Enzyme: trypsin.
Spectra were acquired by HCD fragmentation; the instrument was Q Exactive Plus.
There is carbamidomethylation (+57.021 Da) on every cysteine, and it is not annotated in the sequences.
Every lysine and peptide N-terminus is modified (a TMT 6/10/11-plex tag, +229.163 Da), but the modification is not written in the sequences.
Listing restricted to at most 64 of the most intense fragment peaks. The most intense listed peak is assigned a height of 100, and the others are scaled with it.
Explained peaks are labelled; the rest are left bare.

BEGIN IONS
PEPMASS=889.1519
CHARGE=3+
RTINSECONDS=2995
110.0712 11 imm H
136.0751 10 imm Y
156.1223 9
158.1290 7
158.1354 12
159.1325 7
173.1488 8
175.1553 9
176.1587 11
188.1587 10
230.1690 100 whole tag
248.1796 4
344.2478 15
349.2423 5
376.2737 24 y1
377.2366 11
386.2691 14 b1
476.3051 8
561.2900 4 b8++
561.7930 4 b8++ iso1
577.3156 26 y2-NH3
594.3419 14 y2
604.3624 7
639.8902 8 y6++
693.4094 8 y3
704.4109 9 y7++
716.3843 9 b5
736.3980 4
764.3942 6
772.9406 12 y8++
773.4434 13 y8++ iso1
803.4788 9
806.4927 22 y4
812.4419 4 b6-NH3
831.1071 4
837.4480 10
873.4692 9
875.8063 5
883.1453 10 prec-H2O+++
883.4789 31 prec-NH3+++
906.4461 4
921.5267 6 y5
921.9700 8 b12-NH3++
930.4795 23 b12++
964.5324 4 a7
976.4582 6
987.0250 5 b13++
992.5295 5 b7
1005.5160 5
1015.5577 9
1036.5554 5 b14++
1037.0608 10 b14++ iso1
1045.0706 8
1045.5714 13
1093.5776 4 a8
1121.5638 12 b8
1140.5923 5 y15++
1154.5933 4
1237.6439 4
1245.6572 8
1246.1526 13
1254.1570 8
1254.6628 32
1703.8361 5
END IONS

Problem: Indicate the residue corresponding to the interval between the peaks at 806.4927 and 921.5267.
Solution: Subtraction gives 115.0340, which matches the residue mass of aspartate (D) (115.0269).

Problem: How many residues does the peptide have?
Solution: It has 16 residues.

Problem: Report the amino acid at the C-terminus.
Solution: It is lysine (K).

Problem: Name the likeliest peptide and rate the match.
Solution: RGSGELYEHEKDLVW[Dioxidation]K
Probability correct: 90%